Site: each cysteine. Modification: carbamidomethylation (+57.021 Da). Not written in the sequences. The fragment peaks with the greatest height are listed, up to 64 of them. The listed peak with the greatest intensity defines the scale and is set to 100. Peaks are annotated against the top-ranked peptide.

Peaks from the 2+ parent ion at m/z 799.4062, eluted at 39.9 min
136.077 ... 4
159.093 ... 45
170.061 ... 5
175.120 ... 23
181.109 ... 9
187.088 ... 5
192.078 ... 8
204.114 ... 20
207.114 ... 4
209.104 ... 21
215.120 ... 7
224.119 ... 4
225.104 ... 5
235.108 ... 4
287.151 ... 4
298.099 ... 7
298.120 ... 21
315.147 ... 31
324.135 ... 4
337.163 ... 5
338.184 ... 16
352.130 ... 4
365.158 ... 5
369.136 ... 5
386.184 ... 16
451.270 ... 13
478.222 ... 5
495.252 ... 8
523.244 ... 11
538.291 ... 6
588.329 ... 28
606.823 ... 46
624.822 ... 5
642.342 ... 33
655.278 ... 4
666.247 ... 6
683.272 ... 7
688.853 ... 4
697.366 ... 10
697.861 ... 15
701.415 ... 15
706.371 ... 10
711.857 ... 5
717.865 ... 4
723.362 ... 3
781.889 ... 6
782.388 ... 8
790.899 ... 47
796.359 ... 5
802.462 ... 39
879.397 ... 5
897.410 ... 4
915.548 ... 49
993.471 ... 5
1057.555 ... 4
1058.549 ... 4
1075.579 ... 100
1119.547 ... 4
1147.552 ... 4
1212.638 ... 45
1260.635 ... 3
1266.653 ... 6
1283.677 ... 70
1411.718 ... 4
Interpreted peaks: 175.120 -> y1 | 338.184 -> y2 | 451.270 -> y3 | 588.329 -> y4 | 701.415 -> y5 | 802.462 -> y6 | 915.548 -> y7 | 1075.579 -> y8 | 538.291 -> y8^2 | 1212.638 -> y9 | 606.823 -> y9^2 | 1283.677 -> y10 | 642.342 -> y10^2 | 706.371 -> y11^2 | 315.147 -> b2 | 386.184 -> b3 | 523.244 -> b4 | 683.272 -> b5 | 796.359 -> b6 | 897.410 -> b7 | 1147.552 -> b9 | 1260.635 -> b10 | 1058.549 -> y8-NH3 | 1266.653 -> y10-NH3 | 697.366 -> y11-H2O^2 | 697.861 -> y11-NH3^2 | 298.120 -> b2-NH3 | 666.247 -> b5-NH3 | 879.397 -> b7-H2O | 993.471 -> b8-NH3 | 287.151 -> a2 | 495.252 -> a4 | 655.278 -> a5 | 790.899 -> precursor-NH3^2 | 181.109 -> int. AH-CO | 209.104 -> int. AH | 298.099 -> int. HC | 337.163 -> int. QAH | 369.136 -> int. AHC | 136.077 -> immonium Y | 159.093 -> immonium W
Candidates: {"WQAHCLTLHIYR": 0.99}
Molecular formula: C73H108N22O17S
Theoretical neutral mass: 1596.7984 Da
Share of listed intensity explained: 86%
Precursor neutral mass: 1596.798 Da
Residues the ladder does not order: none

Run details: Enzyme: trypsin. Acquired on Orbitrap Exploris 480 with HCD.